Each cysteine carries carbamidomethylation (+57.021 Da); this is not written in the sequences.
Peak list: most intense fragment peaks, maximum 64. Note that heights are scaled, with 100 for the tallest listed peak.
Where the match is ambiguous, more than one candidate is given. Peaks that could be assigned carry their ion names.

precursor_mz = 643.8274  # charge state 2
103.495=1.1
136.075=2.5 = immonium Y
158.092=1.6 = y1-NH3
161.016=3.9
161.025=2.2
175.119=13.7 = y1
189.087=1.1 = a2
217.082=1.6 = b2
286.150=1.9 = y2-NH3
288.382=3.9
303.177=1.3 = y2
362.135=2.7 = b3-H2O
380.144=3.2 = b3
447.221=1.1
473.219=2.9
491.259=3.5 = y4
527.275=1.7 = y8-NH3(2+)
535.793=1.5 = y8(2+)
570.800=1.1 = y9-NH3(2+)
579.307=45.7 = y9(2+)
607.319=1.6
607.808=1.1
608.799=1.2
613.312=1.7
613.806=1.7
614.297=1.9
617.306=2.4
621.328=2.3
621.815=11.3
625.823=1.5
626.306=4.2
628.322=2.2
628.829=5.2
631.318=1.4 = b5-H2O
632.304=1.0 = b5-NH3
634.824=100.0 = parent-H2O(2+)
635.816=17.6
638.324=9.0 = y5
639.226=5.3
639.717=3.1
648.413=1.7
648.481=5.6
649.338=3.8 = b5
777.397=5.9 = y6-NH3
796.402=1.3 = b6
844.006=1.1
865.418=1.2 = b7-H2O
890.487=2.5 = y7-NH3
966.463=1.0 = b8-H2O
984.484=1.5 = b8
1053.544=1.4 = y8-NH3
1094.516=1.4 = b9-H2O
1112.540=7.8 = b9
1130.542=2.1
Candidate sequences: {"ESYLRFSTQR": "very high"}
Modified residues: none | Elemental formula: C56H87N17O18 | Error: -1.0 ppm | Cleavages seen: 7 of 9 | Stretches of unproven order: L4-R5, S7-T8

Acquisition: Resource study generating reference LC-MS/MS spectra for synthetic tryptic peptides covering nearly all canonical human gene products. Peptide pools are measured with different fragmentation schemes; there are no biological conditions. Recorded for this sample: run type: standard. The spectra were recorded with HCD fragmentation. Material: synthetic peptides.